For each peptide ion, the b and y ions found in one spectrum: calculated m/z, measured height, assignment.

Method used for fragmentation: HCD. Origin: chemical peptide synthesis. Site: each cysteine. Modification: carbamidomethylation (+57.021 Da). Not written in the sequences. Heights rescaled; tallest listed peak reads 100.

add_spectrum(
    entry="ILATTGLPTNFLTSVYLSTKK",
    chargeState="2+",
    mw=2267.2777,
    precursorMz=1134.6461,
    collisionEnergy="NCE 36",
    peakList=[
    (147.113, 15, "y_1"),
    (227.175, 100, "b_2"),
    (275.208, 20, "y_2"),
    (298.213, 34, "b_3"),
    (376.255, 18, "y_3"),
    (463.287, 42, "y_4"),
    (557.329, 43, "b_6"),
    (576.372, 24, "y_5"),
    (739.435, 72, "y_6"),
    (838.503, 16, "y_7"),
    (925.535, 26, "y_8"),
    (1026.583, 38, "y_9"),
    (1139.667, 25, "y_10"),
    (1598.879, 57, "y_14")
]
)

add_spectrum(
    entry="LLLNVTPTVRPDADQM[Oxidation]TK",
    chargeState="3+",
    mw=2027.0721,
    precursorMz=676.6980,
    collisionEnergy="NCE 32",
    peakList=[
    (147.113, 8, "y_1"),
    (227.175, 100, "b_2"),
    (248.160, 17, "y_2"),
    (340.259, 8, "b_3"),
    (395.196, 6, "y_3"),
    (454.302, 8, "b_4"),
    (523.254, 15, "y_4"),
    (539.253, 3, "y_9(2+)"),
    (553.371, 6, "b_5"),
    (588.788, 1, "y_10(2+)"),
    (638.281, 2, "y_5"),
    (639.311, 2, "y_11(2+)"),
    (654.419, 1, "b_6"),
    (687.838, 93, "y_12(2+)"),
    (709.319, 10, "y_6"),
    (738.362, 92, "y_13(2+)"),
    (787.896, 46, "y_14(2+)"),
    (844.917, 72, "y_15(2+)"),
    (901.459, 56, "y_16(2+)"),
    (921.398, 6, "y_8"),
    (958.001, 5, "y_17(2+)"),
    (1077.499, 2, "y_9"),
    (1277.615, 1, "y_11"),
    (1374.668, 12, "y_12"),
    (1475.716, 4, "y_13"),
    (1574.784, 1, "y_14")
]
)

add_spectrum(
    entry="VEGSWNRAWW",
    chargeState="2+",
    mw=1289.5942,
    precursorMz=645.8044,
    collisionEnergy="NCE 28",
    peakList=[
    (205.097, 41, "y_1"),
    (229.118, 66, "b_2"),
    (286.140, 12, "b_3"),
    (373.172, 5, "b_4"),
    (391.176, 12, "y_2"),
    (415.201, 1, "b_7(2+)"),
    (450.720, 2, "b_8(2+)"),
    (459.722, 2, "y_6(2+)"),
    (462.214, 1, "y_3"),
    (503.238, 1, "y_7(2+)"),
    (543.759, 5, "b_9(2+)"),
    (559.251, 1, "b_5"),
    (596.270, 2, "y_9(2+)"),
    (618.315, 10, "y_4"),
    (732.358, 21, "y_5"),
    (829.395, 9, "b_7"),
    (900.432, 27, "b_8"),
    (918.437, 23, "y_6"),
    (1005.469, 11, "y_7"),
    (1062.490, 100, "y_8"),
    (1086.512, 32, "b_9"),
    (1191.533, 17, "y_9")
]
)

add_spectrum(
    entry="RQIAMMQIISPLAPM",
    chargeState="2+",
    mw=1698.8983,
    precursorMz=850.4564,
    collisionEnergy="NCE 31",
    peakList=[
    (150.058, 2, "y_1"),
    (247.111, 100, "y_2"),
    (318.148, 11, "y_3"),
    (430.217, 5, "b_7(2+)"),
    (469.288, 2, "b_4"),
    (486.760, 10, "b_8(2+)"),
    (528.285, 8, "y_5"),
    (543.302, 4, "b_9(2+)"),
    (586.818, 7, "b_10(2+)"),
    (600.329, 4, "b_5"),
    (615.317, 2, "y_6"),
    (635.344, 4, "b_11(2+)"),
    (731.369, 3, "b_6"),
    (859.428, 12, "b_7"),
    (972.512, 12, "b_8"),
    (1085.596, 21, "b_9"),
    (1172.628, 28, "b_10"),
    (1382.765, 8, "b_12"),
    (1453.802, 41, "b_13")
]
)

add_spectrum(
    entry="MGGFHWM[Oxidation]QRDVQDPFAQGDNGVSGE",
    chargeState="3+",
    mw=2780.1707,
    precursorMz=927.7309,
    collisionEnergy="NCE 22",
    peakList=[
    (148.060, 19, "y_1"),
    (205.082, 19, "y_2"),
    (292.114, 70, "y_3"),
    (391.182, 4, "y_4"),
    (448.204, 4, "y_5"),
    (562.247, 5, "y_6"),
    (631.763, 4, "b_10(2+)"),
    (677.274, 4, "y_7"),
    (681.298, 12, "b_11(2+)"),
    (734.295, 35, "y_8"),
    (745.327, 24, "b_12(2+)"),
    (802.840, 75, "b_13(2+)"),
    (862.354, 32, "y_9"),
    (924.901, 69, "b_15(2+)"),
    (933.391, 21, "y_10"),
    (960.419, 74, "b_16(2+)"),
    (1024.449, 100, "b_17(2+)"),
    (1052.959, 6, "b_18(2+)"),
    (1110.473, 21, "b_19(2+)"),
    (1167.494, 20, "b_20(2+)"),
    (1177.512, 15, "y_12"),
    (1196.005, 43, "b_21(2+)"),
    (1245.539, 92, "b_22(2+)"),
    (1289.055, 13, "b_23(2+)")
]
)